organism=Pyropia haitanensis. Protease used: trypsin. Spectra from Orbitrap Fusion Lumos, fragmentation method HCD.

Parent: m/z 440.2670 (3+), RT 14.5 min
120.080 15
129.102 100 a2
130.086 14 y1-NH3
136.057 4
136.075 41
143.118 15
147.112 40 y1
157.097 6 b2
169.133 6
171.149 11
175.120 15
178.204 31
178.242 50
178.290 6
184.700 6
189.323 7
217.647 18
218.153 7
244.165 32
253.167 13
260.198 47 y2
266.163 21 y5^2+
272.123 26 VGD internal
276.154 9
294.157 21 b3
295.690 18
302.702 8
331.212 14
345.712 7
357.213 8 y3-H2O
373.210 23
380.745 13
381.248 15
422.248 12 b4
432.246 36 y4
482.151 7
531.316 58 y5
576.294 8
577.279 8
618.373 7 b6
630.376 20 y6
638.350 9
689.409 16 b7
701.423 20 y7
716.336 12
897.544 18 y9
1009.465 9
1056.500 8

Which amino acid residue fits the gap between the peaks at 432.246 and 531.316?
Here the gap is 99.070, a match for valine (V) with its residue mass of 99.068.

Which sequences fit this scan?
GVHKPVAVVGDLK
Reliability: almost certain

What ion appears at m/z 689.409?
m/z 689.409 represents b7, namely the first 7 residues (GVHKPVA), charge 1+.

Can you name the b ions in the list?
b2, b3, b4, b6 and b7.